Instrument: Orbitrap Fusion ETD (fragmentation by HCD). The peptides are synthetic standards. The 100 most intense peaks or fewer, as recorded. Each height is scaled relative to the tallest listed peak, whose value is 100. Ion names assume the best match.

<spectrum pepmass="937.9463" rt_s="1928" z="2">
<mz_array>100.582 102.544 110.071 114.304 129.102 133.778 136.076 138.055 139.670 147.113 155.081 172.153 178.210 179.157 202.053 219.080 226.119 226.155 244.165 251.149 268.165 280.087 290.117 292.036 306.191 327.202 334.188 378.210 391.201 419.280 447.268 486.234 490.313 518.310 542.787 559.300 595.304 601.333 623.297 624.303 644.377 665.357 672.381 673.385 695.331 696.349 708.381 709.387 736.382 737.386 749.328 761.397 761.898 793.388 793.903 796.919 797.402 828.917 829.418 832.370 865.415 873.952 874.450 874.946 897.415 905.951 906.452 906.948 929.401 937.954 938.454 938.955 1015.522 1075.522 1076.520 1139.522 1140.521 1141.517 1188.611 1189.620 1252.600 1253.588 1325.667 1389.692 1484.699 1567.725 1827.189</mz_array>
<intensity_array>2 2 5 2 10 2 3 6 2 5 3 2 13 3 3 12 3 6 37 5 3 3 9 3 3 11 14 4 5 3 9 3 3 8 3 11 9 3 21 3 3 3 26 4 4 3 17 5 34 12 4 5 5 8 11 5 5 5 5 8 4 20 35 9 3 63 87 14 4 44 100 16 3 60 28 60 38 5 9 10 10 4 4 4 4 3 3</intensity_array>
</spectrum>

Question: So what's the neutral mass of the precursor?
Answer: The m/z less the proton mass (1.00728), all multiplied by 2, is 1873.878 Da.

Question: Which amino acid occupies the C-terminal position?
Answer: Lysine, written K.

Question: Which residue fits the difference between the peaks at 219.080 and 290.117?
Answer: The gap amounts to 71.037; the matching residue is alanine (A) at residue mass 71.037.

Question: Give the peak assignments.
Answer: 110.071: immonium H, 129.102: y1-H2O, 136.076: immonium Y, 147.113: y1, 155.081: b2-CH4SO, 219.080: b2, 226.119: b3-CH4SO, 226.155: y2-H2O, 244.165: y2, 268.165: int APV, 290.117: b3, 327.202: y3-CH4SO, 334.188: int PVH, 391.201: y3, 447.268: int PVHL, 486.234: b5, 559.300: b6-CH4SO, 595.304: a6, 623.297: b6, 624.303: b6 13C, 672.381: b7-CH4SO, 673.385: b7-CH4SO 13C, 695.331: y11++, 708.381: a7, 709.387: a7 13C, 736.382: b7, 737.386: b7 13C, 749.328: int PLSC[Carbamidomethyl]YQ, 761.397: y13-CH4SO++, 761.898: y13-CH4SO++ 13C, 793.388: y13++, 796.919: y14-CH4SO++, 828.917: y14++, 829.418: y14++ 13C, 905.951: precursor-CH4SO++, 906.452: precursor-CH4SO++ 13C, 906.948: precursor-CH4SO++ 13C2, 937.954: precursor++, 1075.522: y9-CH4SO, 1076.520: y9-CH4SO 13C, 1139.522: y9, 1140.521: y9 13C, 1141.517: y9 13C2, 1188.611: y10-CH4SO, 1189.620: y10-CH4SO 13C, 1252.600: y10, 1253.588: y10 13C, 1325.667: y11-CH4SO, 1484.699: b13, 1567.725: b14-CH4SO

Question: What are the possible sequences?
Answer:
#1 AM[Oxidation]APVHLPLSC[Carbamidomethyl]YQM[Oxidation]PK, 90%

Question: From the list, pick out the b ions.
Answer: b2, b3, b5, b6, b7 and b13.

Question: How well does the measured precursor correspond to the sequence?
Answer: The mass error is -5.8 ppm, as the calculated m/z is 937.9517.

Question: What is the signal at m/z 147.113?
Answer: What appears at m/z 147.113 is y1, namely the last residue (K), charge 1+.

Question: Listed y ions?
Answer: y1, y2, y3, y9, y10, y11, y13 and y14.